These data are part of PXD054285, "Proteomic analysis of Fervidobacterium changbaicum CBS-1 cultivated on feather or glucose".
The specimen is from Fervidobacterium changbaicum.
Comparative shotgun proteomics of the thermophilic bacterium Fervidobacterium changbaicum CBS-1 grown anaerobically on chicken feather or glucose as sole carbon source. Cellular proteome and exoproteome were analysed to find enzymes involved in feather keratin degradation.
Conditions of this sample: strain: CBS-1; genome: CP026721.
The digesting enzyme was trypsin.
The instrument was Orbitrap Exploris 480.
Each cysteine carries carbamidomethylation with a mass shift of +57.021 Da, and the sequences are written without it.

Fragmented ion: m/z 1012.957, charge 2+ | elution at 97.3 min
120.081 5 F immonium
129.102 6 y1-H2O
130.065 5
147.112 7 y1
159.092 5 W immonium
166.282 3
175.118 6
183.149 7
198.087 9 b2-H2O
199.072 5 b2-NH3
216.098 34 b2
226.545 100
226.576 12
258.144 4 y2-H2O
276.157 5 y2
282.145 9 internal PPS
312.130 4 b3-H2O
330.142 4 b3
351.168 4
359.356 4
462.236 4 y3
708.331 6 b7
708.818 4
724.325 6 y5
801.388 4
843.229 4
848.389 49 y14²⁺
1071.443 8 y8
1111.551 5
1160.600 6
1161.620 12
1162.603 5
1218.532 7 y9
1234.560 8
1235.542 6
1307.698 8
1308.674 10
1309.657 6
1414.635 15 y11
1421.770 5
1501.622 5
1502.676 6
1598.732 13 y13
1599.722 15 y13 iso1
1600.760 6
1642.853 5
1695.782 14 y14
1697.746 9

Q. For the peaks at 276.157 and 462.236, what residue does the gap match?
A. They sit 186.079 apart, and that matches tryptophan (W) (residue mass 186.079).

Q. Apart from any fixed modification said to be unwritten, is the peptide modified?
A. No, there is none to report.

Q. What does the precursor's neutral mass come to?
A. The calculation (m/z − 1.00728) × 2 returns 2023.899 Da.

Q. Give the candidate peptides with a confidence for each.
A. NTNPPSPVFSEMFDWEK (prob. 0.99)

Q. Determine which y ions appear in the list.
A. y1, y2, y3, y5, y8, y9, y11, y13 and y14.